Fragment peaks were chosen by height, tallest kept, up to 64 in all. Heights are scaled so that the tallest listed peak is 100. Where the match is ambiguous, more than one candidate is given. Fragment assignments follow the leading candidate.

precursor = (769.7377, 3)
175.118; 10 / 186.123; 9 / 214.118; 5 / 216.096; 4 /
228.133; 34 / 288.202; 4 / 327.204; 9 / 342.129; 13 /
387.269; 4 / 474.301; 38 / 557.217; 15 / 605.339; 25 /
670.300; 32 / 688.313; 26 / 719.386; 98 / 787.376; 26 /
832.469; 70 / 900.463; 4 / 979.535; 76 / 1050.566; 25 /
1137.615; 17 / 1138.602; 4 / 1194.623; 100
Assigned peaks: y1 +R 175.12, y2 +L 288.20, y3 +V 387.27, y4 +S 474.30, y5 +M 605.34, y6 +N 719.39, y7 +L 832.47, y8 +F 979.54, y9 +A 1050.57, y10 +S 1137.62, y11 +G 1194.62, b6 688.31, b7 +V 787.38, b8 +I 900.46, b3-H2O 342.13, b5-H2O 557.22, b6-H2O 670.30, internal NV-CO 186.12, internal NV 214.12, internal SQ 216.10, internal IN 228.13, internal VIN 327.20
Leading candidate: ETESQIVINVGSAFLNMSVLR
Probability: 99%
Formula: C100H167N27O33S
Calculated monoisotopic mass: 2306.1940 Da
Matched intensity: 99%
Bond coverage: 14 of 20
Measured neutral mass: 2306.191 Da
Order not fixed by the main ion series: E1-I6, N9-V10

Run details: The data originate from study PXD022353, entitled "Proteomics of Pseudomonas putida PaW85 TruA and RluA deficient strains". Taxon: Pseudomonas putida KT2440. Sample details: strain: PaW85 (KT2440 isogenic); material: whole cells; genotype: wild type; medium: M9 glucose + casamino acids; time: mid-log phase. The protease here was trypsin. Data acquired on LTQ Orbitrap XL.